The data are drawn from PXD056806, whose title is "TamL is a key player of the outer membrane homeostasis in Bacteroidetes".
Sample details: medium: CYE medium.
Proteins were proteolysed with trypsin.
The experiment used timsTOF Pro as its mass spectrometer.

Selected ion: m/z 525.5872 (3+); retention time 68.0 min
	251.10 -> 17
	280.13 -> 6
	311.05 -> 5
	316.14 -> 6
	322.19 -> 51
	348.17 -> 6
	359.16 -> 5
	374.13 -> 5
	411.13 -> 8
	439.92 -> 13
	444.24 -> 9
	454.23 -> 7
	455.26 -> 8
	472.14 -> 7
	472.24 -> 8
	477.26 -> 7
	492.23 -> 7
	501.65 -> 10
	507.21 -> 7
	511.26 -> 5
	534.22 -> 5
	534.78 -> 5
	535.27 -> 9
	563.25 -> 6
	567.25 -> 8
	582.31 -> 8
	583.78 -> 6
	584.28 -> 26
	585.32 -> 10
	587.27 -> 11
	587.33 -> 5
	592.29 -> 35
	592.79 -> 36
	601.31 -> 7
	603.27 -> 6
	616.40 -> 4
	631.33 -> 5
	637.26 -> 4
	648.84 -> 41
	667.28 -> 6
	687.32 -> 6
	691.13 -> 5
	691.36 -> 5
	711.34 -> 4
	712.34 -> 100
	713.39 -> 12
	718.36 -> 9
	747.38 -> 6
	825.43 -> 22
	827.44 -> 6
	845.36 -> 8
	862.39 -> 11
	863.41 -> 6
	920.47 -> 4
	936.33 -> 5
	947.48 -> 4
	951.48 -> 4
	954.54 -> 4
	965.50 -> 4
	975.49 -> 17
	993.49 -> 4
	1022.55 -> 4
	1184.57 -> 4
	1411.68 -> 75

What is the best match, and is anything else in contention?
- YDLN(deam)DKIQFDFR (confidence 0.99)

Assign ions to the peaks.
322.19 [y2]; 584.28 [y4]; 712.34 [y5]; 825.43 [y6]; 477.26 [y7^2]; 534.78 [y8^2]; 592.29 [y9^2]; 648.84 [y10^2]; 1411.68 [y11]; 507.21 [b4]; 863.41 [b7]; 567.25 [y4-NH3]; 583.78 [y9-NH3^2]; 251.10 [a2]; 592.79 [y9^2 M+1]

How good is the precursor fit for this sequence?
By calculation the m/z is 525.5877, which means an error of -1.0 ppm.